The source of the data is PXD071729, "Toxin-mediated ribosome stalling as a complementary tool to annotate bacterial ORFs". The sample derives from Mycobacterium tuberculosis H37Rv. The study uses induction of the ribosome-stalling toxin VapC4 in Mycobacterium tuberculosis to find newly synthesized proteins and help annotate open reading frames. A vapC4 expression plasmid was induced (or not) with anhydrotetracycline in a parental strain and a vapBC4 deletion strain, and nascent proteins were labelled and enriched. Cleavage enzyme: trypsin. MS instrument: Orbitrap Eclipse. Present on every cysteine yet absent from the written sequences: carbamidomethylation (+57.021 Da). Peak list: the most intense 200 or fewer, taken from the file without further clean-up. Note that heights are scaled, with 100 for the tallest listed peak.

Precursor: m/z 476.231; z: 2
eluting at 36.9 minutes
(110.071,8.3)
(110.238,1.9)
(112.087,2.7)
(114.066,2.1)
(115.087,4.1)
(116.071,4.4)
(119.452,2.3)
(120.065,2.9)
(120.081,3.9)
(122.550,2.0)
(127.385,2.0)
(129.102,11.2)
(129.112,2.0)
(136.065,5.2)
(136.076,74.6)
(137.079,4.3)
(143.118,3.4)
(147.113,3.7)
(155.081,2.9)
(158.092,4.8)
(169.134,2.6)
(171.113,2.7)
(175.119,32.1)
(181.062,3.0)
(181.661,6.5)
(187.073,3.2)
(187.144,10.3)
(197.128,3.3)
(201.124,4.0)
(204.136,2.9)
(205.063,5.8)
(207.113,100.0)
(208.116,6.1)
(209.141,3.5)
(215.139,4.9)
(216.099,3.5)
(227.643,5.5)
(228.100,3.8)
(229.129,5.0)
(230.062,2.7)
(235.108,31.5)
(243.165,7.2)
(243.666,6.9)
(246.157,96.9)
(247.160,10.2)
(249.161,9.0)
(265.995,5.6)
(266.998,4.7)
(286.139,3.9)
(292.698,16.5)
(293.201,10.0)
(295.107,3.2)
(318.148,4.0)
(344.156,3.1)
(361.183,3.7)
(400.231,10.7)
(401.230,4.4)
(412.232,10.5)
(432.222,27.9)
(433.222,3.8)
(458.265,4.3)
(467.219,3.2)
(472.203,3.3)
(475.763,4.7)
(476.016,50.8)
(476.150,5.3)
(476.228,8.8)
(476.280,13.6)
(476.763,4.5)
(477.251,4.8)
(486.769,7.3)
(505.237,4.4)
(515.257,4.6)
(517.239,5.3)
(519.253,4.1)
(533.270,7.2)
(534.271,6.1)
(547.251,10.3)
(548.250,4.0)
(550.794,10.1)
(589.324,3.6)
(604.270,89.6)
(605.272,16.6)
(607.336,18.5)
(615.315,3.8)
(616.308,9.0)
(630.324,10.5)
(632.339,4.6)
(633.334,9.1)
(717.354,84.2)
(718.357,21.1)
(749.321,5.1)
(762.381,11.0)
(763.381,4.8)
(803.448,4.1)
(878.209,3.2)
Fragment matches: 175.119 -> y1, 246.157 -> y2, 361.183 -> y3, 432.222 -> y4, 547.251 -> y5, 604.270 -> y6, 717.354 -> y7, 235.108 -> b2, 158.092 -> y1-NH3, 229.129 -> y2-NH3, 344.156 -> y3-NH3, 207.113 -> a2, 476.228 -> p++, 143.118 -> internal-LG-CO, 171.113 -> internal-LG, 187.073 -> internal-DA, 286.139 -> internal-LGD, 112.087 -> immonium R-NH3, 136.076 -> immonium Y, 137.079 -> immonium Y 13C, 208.116 -> a2 13C, 247.160 -> y2 13C, 433.222 -> y4 13C, 548.250 -> y5 13C, 605.272 -> y6 13C, 718.357 -> y7 13C
Likeliest peptide: AYLGDADAR
Match confidence: 0.99
PTMs: none
Chemical formula: C40H62N12O15
Monoisotopic mass: 950.4458 Da
Intensity explained: 60%
Backbone bonds with an ion: 7 of 8
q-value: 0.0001
Protein's organism: Mycobacterium tuberculosis
Neutral mass: 950.447 Da
Order not fixed by the main ion series: A1-Y2